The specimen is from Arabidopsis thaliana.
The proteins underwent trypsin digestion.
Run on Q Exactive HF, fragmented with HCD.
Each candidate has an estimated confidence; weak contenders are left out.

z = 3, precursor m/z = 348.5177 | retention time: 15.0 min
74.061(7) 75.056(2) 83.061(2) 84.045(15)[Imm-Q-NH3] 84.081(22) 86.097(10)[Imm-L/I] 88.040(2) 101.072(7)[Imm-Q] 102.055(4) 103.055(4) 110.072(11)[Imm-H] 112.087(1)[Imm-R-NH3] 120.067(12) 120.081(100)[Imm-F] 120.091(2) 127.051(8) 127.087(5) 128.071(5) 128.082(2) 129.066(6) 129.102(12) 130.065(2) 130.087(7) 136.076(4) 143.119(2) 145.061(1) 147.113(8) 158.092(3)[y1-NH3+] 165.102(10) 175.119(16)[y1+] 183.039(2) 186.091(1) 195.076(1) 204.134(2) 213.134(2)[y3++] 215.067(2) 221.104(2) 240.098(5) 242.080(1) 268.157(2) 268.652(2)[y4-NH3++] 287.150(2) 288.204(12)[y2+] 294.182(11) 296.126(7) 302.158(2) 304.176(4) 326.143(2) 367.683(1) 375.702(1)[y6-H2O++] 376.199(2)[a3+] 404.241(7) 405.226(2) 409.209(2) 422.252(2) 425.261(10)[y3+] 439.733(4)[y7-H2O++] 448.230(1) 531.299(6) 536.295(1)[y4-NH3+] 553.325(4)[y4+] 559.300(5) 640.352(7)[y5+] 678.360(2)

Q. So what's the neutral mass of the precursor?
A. M = (m/z − 1.00728) × 3 = 1042.531 Da.

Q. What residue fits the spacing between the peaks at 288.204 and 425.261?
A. Peak-to-peak difference 137.057; matches histidine (H), residue mass 137.059.

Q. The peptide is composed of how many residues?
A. Residue count: 8.

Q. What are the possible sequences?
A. FQQSQHLR
Certainty: 98%
Runners-up: none found